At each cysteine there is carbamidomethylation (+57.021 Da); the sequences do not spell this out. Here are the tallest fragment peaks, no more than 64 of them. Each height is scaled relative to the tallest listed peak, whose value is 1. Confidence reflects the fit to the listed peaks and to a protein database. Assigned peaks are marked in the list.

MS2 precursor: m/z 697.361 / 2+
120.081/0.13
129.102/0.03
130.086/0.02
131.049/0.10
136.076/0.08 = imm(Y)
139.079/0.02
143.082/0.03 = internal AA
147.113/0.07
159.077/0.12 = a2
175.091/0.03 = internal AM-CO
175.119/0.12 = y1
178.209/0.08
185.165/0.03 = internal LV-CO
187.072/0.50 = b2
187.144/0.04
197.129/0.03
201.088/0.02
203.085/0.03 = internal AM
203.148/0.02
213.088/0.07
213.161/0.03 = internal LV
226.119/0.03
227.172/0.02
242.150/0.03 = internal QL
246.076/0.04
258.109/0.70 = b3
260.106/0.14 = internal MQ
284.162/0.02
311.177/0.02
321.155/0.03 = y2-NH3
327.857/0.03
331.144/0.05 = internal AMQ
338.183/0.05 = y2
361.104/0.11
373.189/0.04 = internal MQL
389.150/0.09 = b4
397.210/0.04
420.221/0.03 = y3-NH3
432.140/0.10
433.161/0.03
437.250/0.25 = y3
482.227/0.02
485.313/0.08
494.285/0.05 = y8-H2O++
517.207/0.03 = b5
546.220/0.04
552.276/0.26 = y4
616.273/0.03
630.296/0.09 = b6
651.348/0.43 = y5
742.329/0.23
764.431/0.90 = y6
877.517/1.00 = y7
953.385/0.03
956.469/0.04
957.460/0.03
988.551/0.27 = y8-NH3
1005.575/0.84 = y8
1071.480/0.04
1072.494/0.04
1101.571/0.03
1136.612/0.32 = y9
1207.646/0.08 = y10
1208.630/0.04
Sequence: DAAMQLLVDVYR
Est. probability: 0.99
Mods: none | Measured neutral mass: 1392.707 Da | Residues whose order the peaks leave open: D1-A2

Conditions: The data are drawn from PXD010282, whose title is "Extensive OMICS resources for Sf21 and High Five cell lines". Organisms in this study: Spodoptera frugiperda and Trichoplusia ni. Experimental condition: strain: High Five; material: cells; extract: tryptic peptides, high pH reversed-phase prefractionated; method: MaxQuant Andromeda peak list, HCD FTMS. Digestion protease: trypsin. These are deconvoluted peaks, so an ion of higher charge, the precursor included, can appear at its 1+ m/z.